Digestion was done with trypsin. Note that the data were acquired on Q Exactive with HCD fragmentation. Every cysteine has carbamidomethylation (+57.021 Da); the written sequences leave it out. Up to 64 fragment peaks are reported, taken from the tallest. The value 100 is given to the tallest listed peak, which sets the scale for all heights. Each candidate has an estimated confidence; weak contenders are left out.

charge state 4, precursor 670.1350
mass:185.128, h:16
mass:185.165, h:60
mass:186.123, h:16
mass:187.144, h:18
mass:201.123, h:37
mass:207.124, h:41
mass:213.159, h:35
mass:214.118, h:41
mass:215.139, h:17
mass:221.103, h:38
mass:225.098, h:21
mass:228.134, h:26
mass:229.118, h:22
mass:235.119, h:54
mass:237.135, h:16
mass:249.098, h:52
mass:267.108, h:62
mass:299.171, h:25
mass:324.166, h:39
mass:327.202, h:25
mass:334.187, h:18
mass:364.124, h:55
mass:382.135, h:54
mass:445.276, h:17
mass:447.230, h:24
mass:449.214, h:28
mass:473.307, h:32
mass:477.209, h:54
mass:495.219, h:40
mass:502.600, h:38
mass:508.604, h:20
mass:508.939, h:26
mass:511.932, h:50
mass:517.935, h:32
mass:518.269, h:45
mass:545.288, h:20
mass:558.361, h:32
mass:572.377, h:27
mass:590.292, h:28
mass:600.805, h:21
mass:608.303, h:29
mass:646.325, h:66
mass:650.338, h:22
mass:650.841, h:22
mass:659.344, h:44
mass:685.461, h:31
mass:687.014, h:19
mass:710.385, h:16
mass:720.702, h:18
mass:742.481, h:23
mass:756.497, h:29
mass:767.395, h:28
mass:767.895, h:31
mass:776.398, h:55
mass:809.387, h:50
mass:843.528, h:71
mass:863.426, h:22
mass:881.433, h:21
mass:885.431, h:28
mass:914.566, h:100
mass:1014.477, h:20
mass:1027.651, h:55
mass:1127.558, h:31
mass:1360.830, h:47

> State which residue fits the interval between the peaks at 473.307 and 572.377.
The distance between the peaks is 99.070, which fits the residue mass of valine (V), 99.068.

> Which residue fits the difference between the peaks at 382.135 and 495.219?
For a gap of 113.084, the match is leucine or isoleucine (L/I), with residue mass 113.084.

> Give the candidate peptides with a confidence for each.
EHDIITATISHVPHVIASALVNLVK (0.99)

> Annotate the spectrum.
473.307 -> y4 | 572.377 -> y5 | 685.461 -> y6 | 756.497 -> y7 | 843.528 -> y8 | 914.566 -> y9 | 1027.651 -> y10 | 1360.830 -> y13 | 267.108 -> b2 | 382.135 -> b3 | 495.219 -> b4 | 608.303 -> b5 | 881.433 -> b8 | 659.344 -> b12++ | 776.398 -> b14++ | 517.935 -> b14+++ | 249.098 -> b2-H2O | 364.124 -> b3-H2O | 477.209 -> b4-H2O | 590.292 -> b5-H2O | 863.426 -> b8-H2O | 600.805 -> b11-H2O++ | 650.338 -> b12-H2O++ | 767.395 -> b14-H2O++ | 185.128 -> IA internal | 185.165 -> VI-CO internal | 186.123 -> VN-CO internal | 187.144 -> IT-CO internal | 201.123 -> IS internal | 207.124 -> PH-CO internal | 213.159 -> VI internal | 214.118 -> VN internal | 215.139 -> IT internal | 225.098 -> SH internal | 228.134 -> NL internal | 229.118 -> DI internal | 235.119 -> PH internal | 237.135 -> HV internal | 324.166 -> SHV internal | 327.202 -> LVN internal | 334.187 -> HVP internal | 518.269 -> b14+++ iso1 | 650.841 -> b12-H2O++ iso1 | 767.895 -> b14-H2O++ iso1

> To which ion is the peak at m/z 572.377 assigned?
That peak, m/z 572.377, is y5: the last 5 residues (VNLVK), charge 1+.

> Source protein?
Prephenate dehydrogenase (Cthe_1796, A3DGD8, Acetivibrio thermocellus), residues 177 to 201.